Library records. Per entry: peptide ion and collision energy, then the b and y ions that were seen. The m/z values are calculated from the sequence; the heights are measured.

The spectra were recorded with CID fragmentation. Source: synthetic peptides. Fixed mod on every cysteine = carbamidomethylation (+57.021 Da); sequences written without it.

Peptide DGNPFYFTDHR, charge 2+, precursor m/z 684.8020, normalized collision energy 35
287.099	5	b3+
312.178	28	y2+
384.151	3	b4+
427.205	4	y3+
493.230	2	y7++
528.253	15	y4+
531.220	3	b5+
541.756	100	y8++
598.778	10	y9++
627.289	51	y10++
675.321	55	y5+
694.283	3	b6+
838.384	37	y6+
841.352	4	b7+
942.399	2	b8+
985.453	9	y7+
1057.426	3	b9+
1082.505	26	y8+
1194.485	3	b10+

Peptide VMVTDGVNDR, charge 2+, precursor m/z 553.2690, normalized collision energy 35
175.119	2	y1+
231.116	34	b2+
290.146	2	y2+
330.185	14	b3+
404.189	17	y3+
431.232	8	b4+
438.215	22	y8++
503.257	11	y4+
546.259	1	b5+
560.279	23	y5+
603.281	2	b6+
675.306	29	y6+
702.349	9	b7+
776.353	77	y7+
875.422	100	y8+
931.419	2	b9+
1006.462	3	y9+

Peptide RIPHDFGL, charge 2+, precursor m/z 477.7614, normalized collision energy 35
189.123	4	y2+
252.656	8	b4++
270.192	25	b2+
310.169	88	b5++
336.192	13	y3+
367.245	4	b3+
383.703	78	b6++
399.711	3	y7++
412.214	100	b7++
451.219	7	y4+
504.304	30	b4+
588.278	6	y5+
619.331	39	b5+
685.330	29	y6+
766.399	4	b6+
823.421	6	b7+

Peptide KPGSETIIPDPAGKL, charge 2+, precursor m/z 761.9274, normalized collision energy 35
226.155	2	b2+
260.197	1	y2+
317.218	4	y3+
388.255	1	y4+
485.308	69	y5+
499.251	2	b5+
600.335	2	y6+
632.333	1	b13++
649.354	2	y13++
696.380	9	b14++
697.388	31	y7+
697.880	15	y14++
713.383	12	b7+
810.472	9	y8+
826.467	40	b8+
923.556	3	y9+
1024.604	2	y10+
1038.547	100	b10+
1206.636	10	b12+
1263.658	8	b13+
1297.700	6	y13+
1394.753	2	y14+

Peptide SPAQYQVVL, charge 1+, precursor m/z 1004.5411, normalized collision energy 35
384.188	4	b4+
547.251	8	b5+
621.361	2	y5+
675.310	15	b6+
749.419	2	y6+
774.378	78	b7+
873.446	100	b8+

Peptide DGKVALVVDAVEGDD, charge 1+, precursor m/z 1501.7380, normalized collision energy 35
471.256	4	b5+
584.340	18	b6+
683.409	47	b7+
720.268	2	y7+
782.477	39	b8+
819.337	2	y8+
897.504	59	b9+
918.405	5	y9+
968.541	40	b10+
1031.489	6	y10+
1067.609	67	b11+
1102.526	3	y11+
1196.652	70	b12+
1201.595	3	y12+
1253.674	28	b13+
1329.690	10	y13+
1368.701	100	b14+
1386.711	55	y14+

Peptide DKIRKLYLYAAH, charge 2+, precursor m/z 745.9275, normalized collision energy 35
227.114	7	y2+
298.151	10	y3+
357.213	2	b3+
459.282	2	b7++
461.214	16	y4+
513.314	5	b4+
515.824	3	b8++
567.825	2	y9++
574.298	12	y5+
597.356	13	b9++
624.367	11	y10++
632.874	18	b10++
641.409	9	b5+
668.393	76	b11++
688.414	100	y11++
737.362	63	y6+
754.493	8	b6+
850.446	5	y7+
917.557	19	b7+
978.541	6	y8+
1030.641	28	b8+
1134.642	3	y9+
1193.704	27	b9+
1247.726	3	y10+
1264.741	32	b10+
1335.778	96	b11+

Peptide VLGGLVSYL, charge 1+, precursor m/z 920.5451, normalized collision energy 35
295.165	1	y2+
327.203	4	b4+
382.197	2	y3+
440.287	24	b5+
481.266	7	y4+
539.355	50	b6+
594.350	3	y5+
626.387	21	b7+
708.393	15	y7+
789.451	100	b8+
821.477	4	y8+

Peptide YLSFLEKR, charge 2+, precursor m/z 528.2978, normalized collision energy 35
175.119	6	y1+
277.155	17	b2+
303.214	38	y2+
346.708	3	y5++
364.187	6	b3+
390.224	42	y6++
432.257	11	y3+
446.766	14	y7++
511.255	4	b4+
545.341	17	y4+
624.339	3	b5+
692.409	15	y5+
753.382	12	b6+
779.441	100	y6+
892.525	3	y7+

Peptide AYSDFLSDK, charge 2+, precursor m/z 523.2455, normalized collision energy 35
235.108	22	b2+
262.140	1	y2+
322.140	4	b3+
349.172	8	y3+
406.195	1	y7++
437.167	2	b4+
462.256	4	y4+
487.727	4	y8++
584.235	2	b5+
609.324	5	y5+
697.319	6	b6+
724.351	8	y6+
784.351	1	b7+
811.383	100	y7+
974.447	1	y8+

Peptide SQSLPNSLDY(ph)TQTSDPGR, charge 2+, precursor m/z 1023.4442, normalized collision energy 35
329.193	30	y3+
416.214	2	b4+
444.220	10	y4+
531.252	5	y5+
610.235	1	y10++
627.310	3	b6+
632.300	11	y6+
710.293	1	y12++
714.342	2	b7+
760.358	5	y7+
767.315	1	y13++
815.841	100	y14++
827.426	2	b8+
861.406	15	y8+
872.383	22	y15++
915.899	10	y16++
942.453	8	b9+
979.928	5	y17++
1104.436	10	y9+
1185.482	4	b10+
1219.463	18	y10+
1286.530	3	b11+
1332.547	7	y11+
1414.589	4	b12+
1419.579	9	y12+
1515.636	3	b13+
1533.622	2	y13+
1602.668	3	b14+
1630.674	47	y14+
1717.695	18	b15+

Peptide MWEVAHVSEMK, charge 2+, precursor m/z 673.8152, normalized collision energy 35
278.153	23	y2+
318.127	35	b2+
401.200	2	y7++
407.196	3	y3+
427.205	4	b7++
447.170	38	b3+
450.734	1	y8++
470.721	4	b8++
494.228	30	y4+
515.255	34	y9++
535.242	4	b9++
546.238	15	b4+
593.296	25	y5+
600.762	4	b10++
608.295	38	y10++
617.275	9	b5+
730.355	59	y6+
754.334	14	b6+
801.392	86	y7+
853.403	23	b7+
900.461	55	y8+
940.435	11	b8+
1029.503	100	y9+
1069.477	57	b9+
1200.518	22	b10+
1215.583	7	y10+